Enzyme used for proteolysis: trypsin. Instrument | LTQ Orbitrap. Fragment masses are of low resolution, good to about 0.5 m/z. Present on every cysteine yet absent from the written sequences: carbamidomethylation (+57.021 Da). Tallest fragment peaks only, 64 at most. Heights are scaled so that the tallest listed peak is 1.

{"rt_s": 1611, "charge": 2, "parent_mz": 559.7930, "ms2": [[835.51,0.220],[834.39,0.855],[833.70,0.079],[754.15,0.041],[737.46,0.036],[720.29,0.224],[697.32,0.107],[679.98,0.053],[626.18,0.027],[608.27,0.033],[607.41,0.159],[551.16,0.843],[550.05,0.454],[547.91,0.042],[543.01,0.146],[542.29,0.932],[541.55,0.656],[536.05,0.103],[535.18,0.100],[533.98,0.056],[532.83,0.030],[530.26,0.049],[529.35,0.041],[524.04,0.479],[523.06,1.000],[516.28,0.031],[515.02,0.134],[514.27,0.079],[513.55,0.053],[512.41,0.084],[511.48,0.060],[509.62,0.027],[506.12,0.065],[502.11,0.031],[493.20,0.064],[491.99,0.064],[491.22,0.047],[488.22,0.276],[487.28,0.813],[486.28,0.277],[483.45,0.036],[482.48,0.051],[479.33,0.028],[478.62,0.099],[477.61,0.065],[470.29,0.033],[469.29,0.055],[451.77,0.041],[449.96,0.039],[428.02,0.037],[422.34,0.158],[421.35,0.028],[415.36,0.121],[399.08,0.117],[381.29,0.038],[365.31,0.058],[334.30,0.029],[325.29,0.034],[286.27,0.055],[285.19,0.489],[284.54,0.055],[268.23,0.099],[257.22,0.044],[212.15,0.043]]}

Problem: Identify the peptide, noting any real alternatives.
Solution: FHNLNAGPSR[Label:13C(6)] (confidence 99%)

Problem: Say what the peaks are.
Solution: y2 = 268.23; y3 = 365.31; y4 = 422.34; y6 = 607.41; y7 = 720.29; y8 = 834.39; y9²⁺ = 486.28; b2 = 285.19; b3 = 399.08; b4 = 512.41; b6 = 697.32; b3-H2O = 381.29; b7-NH3 = 737.46; a2 = 257.22; precursor-H2O²⁺ = 551.16; y8 M+1 = 835.51

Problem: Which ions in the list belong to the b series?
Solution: b2, b3, b4 and b6.